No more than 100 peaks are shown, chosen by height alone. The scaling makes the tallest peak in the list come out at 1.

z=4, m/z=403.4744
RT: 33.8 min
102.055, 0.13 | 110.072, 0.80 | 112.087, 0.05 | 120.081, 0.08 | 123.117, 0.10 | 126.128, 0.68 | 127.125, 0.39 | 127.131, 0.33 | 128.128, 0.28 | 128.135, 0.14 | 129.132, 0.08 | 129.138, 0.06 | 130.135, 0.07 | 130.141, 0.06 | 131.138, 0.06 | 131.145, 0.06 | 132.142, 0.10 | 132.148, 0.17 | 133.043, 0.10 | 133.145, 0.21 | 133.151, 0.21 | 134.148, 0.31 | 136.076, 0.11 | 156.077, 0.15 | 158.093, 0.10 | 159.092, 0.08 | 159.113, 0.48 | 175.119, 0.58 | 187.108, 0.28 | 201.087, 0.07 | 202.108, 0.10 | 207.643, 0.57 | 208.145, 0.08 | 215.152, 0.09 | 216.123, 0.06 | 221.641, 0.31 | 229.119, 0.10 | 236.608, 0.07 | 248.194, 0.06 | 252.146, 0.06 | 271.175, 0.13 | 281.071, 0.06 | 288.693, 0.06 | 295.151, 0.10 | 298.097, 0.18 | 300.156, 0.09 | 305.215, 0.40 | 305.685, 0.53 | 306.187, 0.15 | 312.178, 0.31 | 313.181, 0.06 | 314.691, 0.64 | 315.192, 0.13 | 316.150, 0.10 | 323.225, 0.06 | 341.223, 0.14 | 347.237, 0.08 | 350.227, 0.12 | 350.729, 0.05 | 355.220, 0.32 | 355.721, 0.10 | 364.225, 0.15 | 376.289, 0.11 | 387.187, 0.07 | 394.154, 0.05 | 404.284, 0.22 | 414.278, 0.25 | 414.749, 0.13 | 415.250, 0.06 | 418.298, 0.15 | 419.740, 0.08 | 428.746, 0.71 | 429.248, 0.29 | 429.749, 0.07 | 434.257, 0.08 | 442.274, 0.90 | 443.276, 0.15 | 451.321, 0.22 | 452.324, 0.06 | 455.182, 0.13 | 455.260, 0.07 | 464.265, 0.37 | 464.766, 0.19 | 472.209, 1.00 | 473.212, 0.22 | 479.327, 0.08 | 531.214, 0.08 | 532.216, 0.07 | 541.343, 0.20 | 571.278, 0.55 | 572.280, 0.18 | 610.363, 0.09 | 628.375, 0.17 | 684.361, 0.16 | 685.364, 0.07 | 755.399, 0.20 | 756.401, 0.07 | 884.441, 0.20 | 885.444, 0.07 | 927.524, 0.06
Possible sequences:
  (tmtpro)-HVSVEALVC(cam)HR (confidence 99%)
Formula: C63[13C]7H116N20[15N]2O19S; Calculated mass: 1609.8683 Da; Bond coverage: 10 of 10; Protein: Sorting nexin-2 (SNX2, O60749); Neutral mass: 1609.868 Da; Specificity: one end was not made by the enzyme
Peaks accounted for: 175.119 y1 | 312.178 y2 | 472.209 y3 | 236.608 y3^2 | 571.278 y4 | 684.361 y5 | 755.399 y6 | 884.441 y7 | 442.274 b1 | 221.641 b1^2 | 541.343 b2 | 271.175 b2^2 | 628.375 b3 | 314.691 b3^2 | 364.225 b4^2 | 428.746 b5^2 | 927.524 b6 | 464.265 b6^2 | 158.093 y1-17 | 295.151 y2-17 | 455.182 y3-17 | 610.363 b3-18 | 305.685 b3-18^2 | 355.220 b4-18^2 | 419.740 b5-18^2 | 455.260 b6-18^2 | 414.278 a1 | 159.113 int. VS-28 | 187.108 int. VS | 201.087 int. EA | 229.119 int. VE | 298.097 int. C(cam)H | 300.156 int. VEA | 316.150 int. SVE | 387.187 int. SVEA | 102.055 imm(E) | 110.072 imm(H) | 112.087 imm(R-17) | 133.043 imm(C(cam)) | 305.215 tag ion | 126.128 reporter ion | 127.125 reporter ion | 127.131 reporter ion | 128.128 reporter ion | 128.135 reporter ion | 129.132 reporter ion | 129.138 reporter ion | 130.135 reporter ion | 130.141 reporter ion | 131.138 reporter ion | 131.145 reporter ion | 132.142 reporter ion | 132.148 reporter ion | 133.145 reporter ion | 133.151 reporter ion | 134.148 reporter ion | 306.187 b3-18^2 M+1 | 313.181 y2 M+1 | 315.192 b3^2 M+1 | 355.721 b4-18^2 M+1 | 429.248 b5^2 M+1 | 429.749 b5^2 M+2 | 443.276 b1 M+1 | 464.766 b6^2 M+1 | 473.212 y3 M+1 | 572.280 y4 M+1 | 685.364 y5 M+1 | 756.401 y6 M+1 | 885.444 y7 M+1

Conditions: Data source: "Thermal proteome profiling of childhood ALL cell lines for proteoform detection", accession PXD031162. Organism of origin: Homo sapiens. Experimental condition: material: cells; health: childhood B cell precursor acute lymphoblastic leukemia; extract: soluble protein after heat treatment; fraction: 55. Enzymatic digestion was performed using trypsin. The peptide ions were fragmented by HCD; the mass spectrometer was Q Exactive HF.